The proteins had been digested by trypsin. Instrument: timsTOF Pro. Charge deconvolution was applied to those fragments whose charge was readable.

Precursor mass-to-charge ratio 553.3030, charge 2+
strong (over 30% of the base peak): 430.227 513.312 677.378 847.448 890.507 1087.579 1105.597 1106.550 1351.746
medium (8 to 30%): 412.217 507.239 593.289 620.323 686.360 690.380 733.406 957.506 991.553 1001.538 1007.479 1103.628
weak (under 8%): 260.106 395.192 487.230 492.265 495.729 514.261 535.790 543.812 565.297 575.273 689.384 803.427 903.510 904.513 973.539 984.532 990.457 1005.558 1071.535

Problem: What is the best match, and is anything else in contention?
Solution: NTK[hydroxyisobutyryl]YPIQR, probable, 90%

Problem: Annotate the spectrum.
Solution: b3-H2O (412.217); b3 (430.227); y4 (513.312); a4 (565.297); b4 (593.289); b6 (803.427); y6 (890.507); y7-H2O (973.539); y7 (991.553); prec (1105.597)